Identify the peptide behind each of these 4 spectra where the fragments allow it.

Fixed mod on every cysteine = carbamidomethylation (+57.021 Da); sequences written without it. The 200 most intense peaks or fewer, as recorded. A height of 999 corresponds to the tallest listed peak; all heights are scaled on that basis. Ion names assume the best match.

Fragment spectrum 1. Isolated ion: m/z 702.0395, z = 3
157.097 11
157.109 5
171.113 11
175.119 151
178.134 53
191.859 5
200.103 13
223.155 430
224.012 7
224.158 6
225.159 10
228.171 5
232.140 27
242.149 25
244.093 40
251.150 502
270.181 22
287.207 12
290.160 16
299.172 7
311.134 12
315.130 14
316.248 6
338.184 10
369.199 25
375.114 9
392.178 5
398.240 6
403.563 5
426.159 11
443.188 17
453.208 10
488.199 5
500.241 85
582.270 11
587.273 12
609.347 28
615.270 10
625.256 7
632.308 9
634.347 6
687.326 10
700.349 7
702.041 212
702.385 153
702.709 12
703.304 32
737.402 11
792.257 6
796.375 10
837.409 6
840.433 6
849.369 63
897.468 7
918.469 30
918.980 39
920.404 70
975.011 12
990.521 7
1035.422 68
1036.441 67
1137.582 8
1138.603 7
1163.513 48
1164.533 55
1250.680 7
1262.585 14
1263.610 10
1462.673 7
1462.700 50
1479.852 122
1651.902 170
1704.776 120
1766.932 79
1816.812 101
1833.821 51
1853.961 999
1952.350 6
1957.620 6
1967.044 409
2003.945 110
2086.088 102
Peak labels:
* 1853.961 = y16
* 251.150 = b2
* 223.155 = a2
* 1967.044 = y17
* 702.041 = prec^3+
* 1651.902 = y14
* 175.119 = y1
* 1479.852 = y12
* 1766.932 = y15
* 609.347 = y5
* 737.402 = y6
* 453.208 = b4
* 338.184 = b3
* 375.114 = internal-SDGD
* 1137.582 = y9-NH3
* 1250.680 = y10-NH3
* 990.521 = y8-NH3
* 625.256 = b6
* 837.409 = b8
* 840.433 = b15^2+
* 224.158 = a2 iso1
* 157.109 = y1-H2O
Proposed sequence: HLSDGDIVIFNRQPSLHR [90%]
Monoisotopic mass: 2103.0974 Da
Mass error: -0.3 ppm

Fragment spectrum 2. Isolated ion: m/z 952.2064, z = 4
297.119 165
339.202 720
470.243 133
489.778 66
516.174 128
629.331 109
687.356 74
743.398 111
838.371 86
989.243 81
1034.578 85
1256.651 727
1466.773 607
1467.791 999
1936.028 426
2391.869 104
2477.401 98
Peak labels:
* 1256.651 = y11
* 339.202 = internal-PQL
* 1466.773 = y13
* 1936.028 = y17
* 297.119 = b3-H2O
* 470.243 = internal-PQLM
* 743.398 = y6
* 838.371 = b9-H2O
Proposed sequence: EQGAGDQGLMFGYATNETPQLMPLPITMAHQLSMK [60%]

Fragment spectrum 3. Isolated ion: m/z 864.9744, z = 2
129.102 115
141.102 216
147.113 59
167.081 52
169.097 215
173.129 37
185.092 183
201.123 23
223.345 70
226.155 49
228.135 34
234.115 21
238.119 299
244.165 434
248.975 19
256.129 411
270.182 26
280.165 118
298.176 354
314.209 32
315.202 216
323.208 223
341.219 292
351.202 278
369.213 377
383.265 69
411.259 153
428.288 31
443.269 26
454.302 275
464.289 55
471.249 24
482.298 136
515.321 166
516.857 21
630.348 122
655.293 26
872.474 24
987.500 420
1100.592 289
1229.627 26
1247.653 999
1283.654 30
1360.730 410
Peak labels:
* 1247.653 = y11
* 244.165 = y2
* 987.500 = y9
* 256.129 = b3
* 1360.730 = y12
* 369.213 = b4
* 298.176 = y3-NH3
* 238.119 = b3-H2O
* 341.219 = a4
* 1100.592 = y10
* 351.202 = b4-H2O
* 454.302 = a5
* 315.202 = y3
* 141.102 = a2
* 169.097 = b2
* 185.092 = internal-PS
* 515.321 = y5
* 411.259 = y4-NH3
* 482.298 = b5
* 630.348 = y6
* 129.102 = y1-H2O
* 147.113 = y1
* 464.289 = b5-H2O
* 167.081 = internal-PS-H2O
* 226.155 = y2-H2O
* 173.129 = internal-SI-CO
* 228.135 = a3
* 314.209 = internal-SII
* 428.288 = y4
* 1283.654 = b12-H2O
* 1229.627 = y11-H2O
* 872.474 = y8
* 471.249 = internal-IDEI
* 201.123 = internal-SI
Proposed sequence: APSIIFIDEIDSIAPK [50%]; else APSIIFIDELDSIAPK [50%]
These differ only by I and L, which have the same mass.

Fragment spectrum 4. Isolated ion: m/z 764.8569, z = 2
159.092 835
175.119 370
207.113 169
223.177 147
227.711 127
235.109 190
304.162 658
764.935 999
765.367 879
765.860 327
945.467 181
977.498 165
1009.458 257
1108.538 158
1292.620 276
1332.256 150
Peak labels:
* 159.092 = imm W
* 304.162 = y2
* 175.119 = y1
* 1009.458 = y8
* 235.109 = b2
* 945.467 = y8-CH4SO
* 207.113 = a2
* 1108.538 = y9
Proposed sequence: YAWVM[+15.9949]DSIKDER [90%]
Monoisotopic mass: 1527.7028 Da
Mass error: -2.3 ppm

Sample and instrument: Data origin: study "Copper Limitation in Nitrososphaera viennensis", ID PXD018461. The sample originates from Nitrososphaera viennensis EN76. Protein digestion was performed with trypsin. Spectra from Q Exactive Plus. The software merged each recognised isotope cluster into one peak at charge 1.